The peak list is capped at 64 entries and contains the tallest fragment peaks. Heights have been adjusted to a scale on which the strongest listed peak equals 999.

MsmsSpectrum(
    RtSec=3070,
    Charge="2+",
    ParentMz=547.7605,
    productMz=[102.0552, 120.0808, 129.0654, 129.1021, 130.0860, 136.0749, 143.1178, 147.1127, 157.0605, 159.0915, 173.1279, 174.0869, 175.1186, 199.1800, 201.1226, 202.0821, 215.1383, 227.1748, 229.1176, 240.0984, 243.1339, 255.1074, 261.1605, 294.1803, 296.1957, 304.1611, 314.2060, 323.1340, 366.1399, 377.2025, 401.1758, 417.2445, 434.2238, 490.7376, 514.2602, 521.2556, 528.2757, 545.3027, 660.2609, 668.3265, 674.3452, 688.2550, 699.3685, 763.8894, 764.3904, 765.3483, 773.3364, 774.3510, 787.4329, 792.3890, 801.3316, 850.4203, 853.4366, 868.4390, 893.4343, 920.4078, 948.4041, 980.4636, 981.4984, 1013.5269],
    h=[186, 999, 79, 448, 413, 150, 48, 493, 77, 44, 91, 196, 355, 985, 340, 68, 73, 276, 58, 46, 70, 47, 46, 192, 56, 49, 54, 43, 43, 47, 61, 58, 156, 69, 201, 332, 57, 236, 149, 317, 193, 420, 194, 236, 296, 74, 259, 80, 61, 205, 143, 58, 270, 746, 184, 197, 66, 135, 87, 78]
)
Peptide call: NSTFSEIFK with a sodium ion in place of a proton (+21.982 Da) (unlocalised)
Probability correct: 90%
Not ruled out: none
Protein: Transketolase (TKT, P29401)
Position in protein: 344-352
Taxon: Homo sapiens
Measured neutral mass: 1093.506 Da
Assigned peaks:
- 147.1127: y1
- 294.1803: y2
- 792.3890: y6
- 893.4343: y7
- 980.4636: y8
- 490.7376: y8^2
- 202.0821: b2
- 688.2550: b6
- 801.3316: b7
- 948.4041: b8
- 129.1021: y1-H2O
- 130.0860: y1-NH3
- 174.0869: a2
- 660.2609: a6
- 773.3364: a7
- 920.4078: a8
- 120.0808: immonium F

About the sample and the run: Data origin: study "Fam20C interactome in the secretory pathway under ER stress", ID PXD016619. organism=Homo sapiens. The sample: strain: HepG2; material: cells; genotype: FLAG-tagged Fam20C overexpression; extract: anti-FLAG immunoprecipitation, in-gel digest. Digest: trypsin. Tandem mass spectra were obtained on Q Exactive by means of HCD fragmentation.